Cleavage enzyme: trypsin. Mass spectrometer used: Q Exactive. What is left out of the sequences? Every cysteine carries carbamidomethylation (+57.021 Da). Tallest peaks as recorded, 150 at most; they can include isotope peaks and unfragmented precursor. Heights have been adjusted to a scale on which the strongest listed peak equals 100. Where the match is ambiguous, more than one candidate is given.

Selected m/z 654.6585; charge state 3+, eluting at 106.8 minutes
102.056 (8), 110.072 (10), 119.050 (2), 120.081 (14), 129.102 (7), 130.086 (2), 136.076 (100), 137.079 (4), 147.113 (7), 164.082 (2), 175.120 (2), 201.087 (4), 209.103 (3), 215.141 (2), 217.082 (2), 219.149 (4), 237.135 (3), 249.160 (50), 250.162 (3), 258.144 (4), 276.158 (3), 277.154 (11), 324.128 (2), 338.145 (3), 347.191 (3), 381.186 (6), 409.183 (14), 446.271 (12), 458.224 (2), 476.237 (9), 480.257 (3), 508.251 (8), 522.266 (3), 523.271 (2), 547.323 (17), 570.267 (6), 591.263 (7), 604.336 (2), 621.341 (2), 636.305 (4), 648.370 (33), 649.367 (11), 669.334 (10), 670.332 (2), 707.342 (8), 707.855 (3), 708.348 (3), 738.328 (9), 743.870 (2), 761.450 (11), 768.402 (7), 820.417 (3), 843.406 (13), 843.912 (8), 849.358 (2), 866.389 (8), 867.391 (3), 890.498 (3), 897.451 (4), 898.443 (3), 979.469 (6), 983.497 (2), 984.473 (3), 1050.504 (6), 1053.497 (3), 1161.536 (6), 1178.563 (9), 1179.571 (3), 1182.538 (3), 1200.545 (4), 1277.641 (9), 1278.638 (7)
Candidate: YLAEAHVQALQFDEAEK [very strong, 99%]
Mods: none
Chemical formula: C88H132N22O29
Mass error: +0.3 ppm
Intensity explained: 65%
Observed mass: 1960.954 Da
Labelled peaks:
102.056 → imm E
110.072 → imm H
120.081 → imm F
129.102 → y(1)-H2O+
130.086 → y(1)-NH3+
136.076 → imm Y
137.079 → imm Y isotope
147.113 → y(1)+
201.087 → int. AE
209.103 → int. AH
237.135 → int. HV
249.160 → a(2)+
250.162 → a(2)+ isotope
258.144 → y(2)-H2O+
276.158 → y(2)+
277.154 → b(2)+
338.145 → int. EAH
347.191 → y(3)+
409.183 → int. AEAH
458.224 → y(4)-H2O+
476.237 → y(4)+
591.263 → y(5)+
707.855 → y(12)++
738.328 → y(6)+
743.870 → b(13)++
843.406 → y(15)++
843.912 → y(15)++ isotope
849.358 → y(7)-NH3+
866.389 → y(7)+
867.391 → y(7)+ isotope
979.469 → y(8)+
983.497 → b(9)+
1050.504 → y(9)+
1161.536 → y(10)-NH3+
1178.563 → y(10)+
1179.571 → y(10)+ isotope
1277.641 → y(11)+
1278.638 → y(11)+ isotope
Probable co-eluting peptide: VFADHVVESSEITTGITR/3 at m/z 654.34, with y(1)+ 175.120, y(4)+ 446.271, y(5)+ 547.323, b(5)+ 570.267, y(6)+ 648.370, b(6)+ 669.334, y(7)+ 761.450, b(7)+ 768.402, y(8)+ 890.498, b(8)+ 897.451, b(9)+ 984.473, b(11)+ 1200.545